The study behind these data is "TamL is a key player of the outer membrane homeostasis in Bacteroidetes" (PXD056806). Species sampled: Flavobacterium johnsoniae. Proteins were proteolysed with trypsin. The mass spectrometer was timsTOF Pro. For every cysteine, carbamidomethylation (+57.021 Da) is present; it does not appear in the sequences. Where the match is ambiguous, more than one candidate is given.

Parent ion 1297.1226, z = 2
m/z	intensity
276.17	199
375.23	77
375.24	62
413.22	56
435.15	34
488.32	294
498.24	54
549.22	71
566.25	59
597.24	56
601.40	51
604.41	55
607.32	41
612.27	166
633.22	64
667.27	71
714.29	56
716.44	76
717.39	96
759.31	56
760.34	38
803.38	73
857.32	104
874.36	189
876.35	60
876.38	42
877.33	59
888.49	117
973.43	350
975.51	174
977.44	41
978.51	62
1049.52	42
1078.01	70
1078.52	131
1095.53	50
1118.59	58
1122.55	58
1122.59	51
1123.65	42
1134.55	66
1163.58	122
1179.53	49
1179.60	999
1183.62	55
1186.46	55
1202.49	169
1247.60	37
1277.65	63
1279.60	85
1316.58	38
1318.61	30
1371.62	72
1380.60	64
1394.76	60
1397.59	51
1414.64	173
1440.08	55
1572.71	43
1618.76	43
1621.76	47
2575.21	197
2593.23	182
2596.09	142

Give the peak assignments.
276.17 y2 +TR; 375.24 y3 +V; 488.32 y4 +I; 601.40 y5 +I; 716.44 y6 +D; 888.49 y8 +GD; 975.51 y9 +S; 1122.59 y10 +F; 1179.60 y11 +G; 1134.55 y21(2+); 612.27 b6; 874.36 b8 +FD; 973.43 b9 +V; 1202.49 b11 +ND; 1414.64 b13 +LV; 1618.76 b15 +GF; 857.32 b8-17

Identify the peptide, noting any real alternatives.
1) (pyro)-QLTNGDFDVNDLVGFSGDDIIVTR 99%

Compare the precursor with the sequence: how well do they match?
The calculated m/z equals 1297.1245; accordingly, the error equals -1.4 ppm.